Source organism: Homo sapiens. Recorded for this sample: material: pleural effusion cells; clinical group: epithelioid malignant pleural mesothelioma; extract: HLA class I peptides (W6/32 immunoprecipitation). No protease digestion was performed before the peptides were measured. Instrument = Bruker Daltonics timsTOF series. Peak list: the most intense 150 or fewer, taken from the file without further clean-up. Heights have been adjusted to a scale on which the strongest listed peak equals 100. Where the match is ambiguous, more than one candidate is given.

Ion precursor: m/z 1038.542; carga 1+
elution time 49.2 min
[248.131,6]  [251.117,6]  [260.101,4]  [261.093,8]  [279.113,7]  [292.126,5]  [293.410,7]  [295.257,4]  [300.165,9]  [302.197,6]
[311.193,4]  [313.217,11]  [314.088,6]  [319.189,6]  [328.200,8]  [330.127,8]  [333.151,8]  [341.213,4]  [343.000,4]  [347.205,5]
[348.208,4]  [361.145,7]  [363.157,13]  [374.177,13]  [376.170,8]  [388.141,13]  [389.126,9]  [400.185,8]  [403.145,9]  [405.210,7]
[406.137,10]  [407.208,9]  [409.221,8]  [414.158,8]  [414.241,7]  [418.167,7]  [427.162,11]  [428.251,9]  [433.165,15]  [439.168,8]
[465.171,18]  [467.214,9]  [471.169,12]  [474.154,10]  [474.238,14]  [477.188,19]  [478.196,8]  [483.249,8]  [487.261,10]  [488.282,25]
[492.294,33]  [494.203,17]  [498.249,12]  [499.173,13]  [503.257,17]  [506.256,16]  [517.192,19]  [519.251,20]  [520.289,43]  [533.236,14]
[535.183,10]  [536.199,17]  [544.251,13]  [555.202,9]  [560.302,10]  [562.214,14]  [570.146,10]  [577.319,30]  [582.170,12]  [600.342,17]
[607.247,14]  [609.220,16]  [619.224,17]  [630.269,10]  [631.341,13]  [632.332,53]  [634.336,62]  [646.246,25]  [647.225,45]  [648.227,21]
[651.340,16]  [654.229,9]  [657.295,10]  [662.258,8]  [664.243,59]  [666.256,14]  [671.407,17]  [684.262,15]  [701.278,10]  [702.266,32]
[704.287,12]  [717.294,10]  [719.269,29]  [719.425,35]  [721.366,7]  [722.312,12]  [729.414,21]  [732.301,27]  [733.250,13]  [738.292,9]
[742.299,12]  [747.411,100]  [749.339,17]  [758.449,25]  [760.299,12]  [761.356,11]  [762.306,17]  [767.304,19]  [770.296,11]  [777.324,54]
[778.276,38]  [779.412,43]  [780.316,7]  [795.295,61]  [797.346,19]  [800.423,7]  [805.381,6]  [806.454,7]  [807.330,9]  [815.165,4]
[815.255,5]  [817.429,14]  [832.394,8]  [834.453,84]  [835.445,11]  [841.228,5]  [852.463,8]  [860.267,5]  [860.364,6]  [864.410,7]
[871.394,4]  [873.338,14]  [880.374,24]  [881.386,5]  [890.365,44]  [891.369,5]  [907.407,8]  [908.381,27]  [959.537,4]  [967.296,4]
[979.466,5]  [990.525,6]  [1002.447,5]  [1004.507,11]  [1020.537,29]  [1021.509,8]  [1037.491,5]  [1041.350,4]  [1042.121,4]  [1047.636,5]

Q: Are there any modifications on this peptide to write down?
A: No, nothing to report.

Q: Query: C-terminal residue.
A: W, tryptophan.

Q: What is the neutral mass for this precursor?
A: 1037.535 Da, i.e. (m/z − 1.00728) × 1.

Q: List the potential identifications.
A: KMFIGGLSW (prob. 99%)

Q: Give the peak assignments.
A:
292.126 → y2
341.213 → internal-IGGL
405.210 → y3
407.208 → b3
492.294 → a4
503.257 → b4-NH3
519.251 → y5
520.289 → b4
560.302 → b5-NH3
577.319 → b5
632.332 → y6
634.336 → b6
719.425 → a7
729.414 → b7-H2O
747.411 → b7
779.412 → y7
806.454 → a8
817.429 → b8-NH3
834.453 → b8
835.445 → b8 M+1
1020.537 → precursor-H2O
1021.509 → precursor-NH3

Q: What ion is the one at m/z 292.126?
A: The signal at m/z 292.126 is annotated y2: the last 2 residues (SW), charge 1+.

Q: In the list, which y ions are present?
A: y2, y3, y5, y6 and y7.